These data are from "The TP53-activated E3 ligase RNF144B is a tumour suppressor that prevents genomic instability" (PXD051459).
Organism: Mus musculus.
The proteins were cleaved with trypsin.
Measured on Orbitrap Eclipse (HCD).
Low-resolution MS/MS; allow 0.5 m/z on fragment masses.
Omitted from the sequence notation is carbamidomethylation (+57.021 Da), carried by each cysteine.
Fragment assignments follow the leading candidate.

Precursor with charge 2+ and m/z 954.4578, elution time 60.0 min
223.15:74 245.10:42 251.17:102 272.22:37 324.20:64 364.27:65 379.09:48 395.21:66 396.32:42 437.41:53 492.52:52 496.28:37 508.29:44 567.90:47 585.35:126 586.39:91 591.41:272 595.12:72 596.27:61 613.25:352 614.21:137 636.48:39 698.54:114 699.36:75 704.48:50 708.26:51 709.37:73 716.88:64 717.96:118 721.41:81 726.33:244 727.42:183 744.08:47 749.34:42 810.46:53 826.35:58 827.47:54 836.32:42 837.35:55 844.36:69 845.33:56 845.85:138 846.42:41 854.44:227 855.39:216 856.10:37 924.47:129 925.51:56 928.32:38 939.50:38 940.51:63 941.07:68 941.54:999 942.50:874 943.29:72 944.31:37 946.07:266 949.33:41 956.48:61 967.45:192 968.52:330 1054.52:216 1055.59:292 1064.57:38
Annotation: 496.28 -> y4, 844.36 -> y8, 941.54 -> y9, 1054.52 -> y10, 716.88 -> y13++, 613.25 -> b6, 726.33 -> b7, 854.44 -> b8, 967.45 -> b9, 1064.57 -> b10, 924.47 -> y9-NH3, 272.22 -> b3-H2O, 708.26 -> b7-H2O, 836.32 -> b8-H2O, 837.35 -> b8-NH3, 585.35 -> a6, 939.50 -> a9, 614.21 -> b6 13C, 925.51 -> y9-NH3 13C
First choice: SMAGEHIQLPGGSFGYTR
ID confidence: 0.90
Error: +0.8 ppm | Bond coverage: 7 of 17 | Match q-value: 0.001 | Protein match: 4-trimethylaminobutyraldehyde dehydrogenase (Aldh9a1, Q9JLJ2) | Residues: 126-143 | Order not fixed by the main ion series: S1-E5, G11-F14, G15-R18